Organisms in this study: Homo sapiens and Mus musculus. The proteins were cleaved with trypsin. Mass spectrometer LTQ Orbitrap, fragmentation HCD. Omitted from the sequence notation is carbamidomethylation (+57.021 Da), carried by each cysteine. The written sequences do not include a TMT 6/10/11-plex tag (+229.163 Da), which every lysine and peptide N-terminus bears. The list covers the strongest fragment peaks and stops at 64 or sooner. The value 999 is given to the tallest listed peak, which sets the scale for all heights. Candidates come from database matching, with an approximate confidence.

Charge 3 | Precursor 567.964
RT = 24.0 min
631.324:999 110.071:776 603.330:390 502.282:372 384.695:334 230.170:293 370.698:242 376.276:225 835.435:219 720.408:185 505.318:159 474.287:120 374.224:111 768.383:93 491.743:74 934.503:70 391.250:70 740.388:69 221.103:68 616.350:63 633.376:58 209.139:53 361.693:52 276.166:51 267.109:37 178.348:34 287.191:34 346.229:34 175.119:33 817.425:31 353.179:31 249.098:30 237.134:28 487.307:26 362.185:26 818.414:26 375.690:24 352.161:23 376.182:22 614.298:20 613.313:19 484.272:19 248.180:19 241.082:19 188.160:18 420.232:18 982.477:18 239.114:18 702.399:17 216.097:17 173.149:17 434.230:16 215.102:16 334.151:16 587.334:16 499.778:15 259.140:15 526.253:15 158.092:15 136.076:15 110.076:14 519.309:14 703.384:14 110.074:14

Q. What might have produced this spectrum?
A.
1) GSQEHVDSQEK [confident, 99%]

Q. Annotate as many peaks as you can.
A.
  376.276 y1
  505.318 y2
  633.376 y3
  720.408 y4
  835.435 y5
  934.503 y6
  287.191 b1
  374.224 b2
  502.282 b3
  631.324 b4
  768.383 b5
  384.695 b5(2+)
  434.230 b6(2+)
  982.477 b7
  491.743 b7(2+)
  487.307 y2-H2O
  616.350 y3-NH3
  702.399 y4-H2O
  703.384 y4-NH3
  817.425 y5-H2O
  818.414 y5-NH3
  484.272 b3-H2O
  613.313 b4-H2O
  614.298 b4-NH3
  375.690 b5-H2O(2+)
  376.182 b5-NH3(2+)
  526.253 b8-H2O(2+)
  346.229 a2
  474.287 a3
  603.330 a4
  740.388 a5
  209.139 HV-CO internal
  215.102 VD internal
  216.097 SQ internal
  237.134 HV internal
  239.114 EH-CO internal
  249.098 EH-H2O internal
  267.109 EH internal
  352.161 HVD internal
  110.071 H immonium
  230.170 whole tag

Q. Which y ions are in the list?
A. y1, y2, y3, y4, y5 and y6.

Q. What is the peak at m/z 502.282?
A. Identity of m/z 502.282: b3 - the first 3 residues (GSQ), charge 1+.

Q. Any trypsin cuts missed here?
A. Zero.

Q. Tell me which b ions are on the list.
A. b1, b2, b3, b4, b5, b6 and b7.